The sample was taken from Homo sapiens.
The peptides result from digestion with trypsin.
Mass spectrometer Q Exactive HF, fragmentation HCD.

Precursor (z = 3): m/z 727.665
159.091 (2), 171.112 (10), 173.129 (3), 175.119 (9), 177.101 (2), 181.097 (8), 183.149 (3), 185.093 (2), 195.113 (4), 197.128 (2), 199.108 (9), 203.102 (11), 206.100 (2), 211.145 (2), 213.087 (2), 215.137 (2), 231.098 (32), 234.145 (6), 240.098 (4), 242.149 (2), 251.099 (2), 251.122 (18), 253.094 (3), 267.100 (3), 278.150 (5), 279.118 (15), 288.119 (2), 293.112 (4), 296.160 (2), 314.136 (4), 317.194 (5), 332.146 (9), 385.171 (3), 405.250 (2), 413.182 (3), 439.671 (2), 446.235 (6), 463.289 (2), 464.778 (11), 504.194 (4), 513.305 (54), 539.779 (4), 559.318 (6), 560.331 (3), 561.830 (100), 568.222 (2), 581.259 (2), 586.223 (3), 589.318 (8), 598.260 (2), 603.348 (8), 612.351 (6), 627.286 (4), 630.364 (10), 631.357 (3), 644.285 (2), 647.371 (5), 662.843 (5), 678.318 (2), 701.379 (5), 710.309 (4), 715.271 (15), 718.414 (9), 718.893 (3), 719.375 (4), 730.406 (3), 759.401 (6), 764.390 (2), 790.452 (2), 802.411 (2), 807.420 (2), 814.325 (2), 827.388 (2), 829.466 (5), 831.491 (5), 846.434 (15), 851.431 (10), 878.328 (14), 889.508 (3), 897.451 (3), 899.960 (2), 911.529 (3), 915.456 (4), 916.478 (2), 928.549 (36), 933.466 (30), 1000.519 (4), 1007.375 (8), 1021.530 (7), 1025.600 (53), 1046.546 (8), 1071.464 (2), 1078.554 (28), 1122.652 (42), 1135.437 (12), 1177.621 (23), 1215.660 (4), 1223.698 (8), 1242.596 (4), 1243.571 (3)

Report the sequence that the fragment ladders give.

From precursor m/z 727.665 and charge 3+, the neutral mass comes to 2179.973 Da.

Starting from water plus a proton (19.018), the y series reads from the C-terminus:
y1 175.119: +156.101 = R
y3 317.194: +142.075 = possibly A + A
y4 446.235: +129.041 = E
y5 559.318: +113.083 = L/I
y6 630.364: +71.046 = A
y7 759.401: +129.037 = E
y8 846.434: +87.033 = S
y9 933.466: +87.032 = S
y10 1046.546: +113.080 = L/I
The last y ion falls 1134.43 short of MH+, which corresponds to an open gap

Here is the b series, read from the N-terminus and starting from a proton (1.007):
b 586.223: +585.216 = an open gap
b 715.271: +129.048 = E
b 878.328: +163.057 = Y
b 1007.375: +129.047 = E
b 1135.437: +128.062 = Q

Putting the steps together: [gap 585.216]EYEQLSSEALE[gap 142.075]R. This is not a full sequence. Mass does not tell L from I, so L stands for either.

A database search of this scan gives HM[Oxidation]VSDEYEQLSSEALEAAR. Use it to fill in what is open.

585.216 = HM[Oxidation]VSD (calculated 585.222)
142.075 = AA (calculated 142.074)
The peptide's calculated mass is 2179.969 Da.

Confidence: highly likely
What each peak is:
175.119 y1
317.194 y3
439.671 b7++
446.235 y4
504.194 b8++
559.318 y5
568.222 b9++
586.223 b5
612.351 y6-H2O
630.364 y6
715.271 b6
759.401 y7
846.434 y8
878.328 b7
915.456 y9-H2O
933.466 y9
1007.375 b8
1046.546 y10
1135.437 b9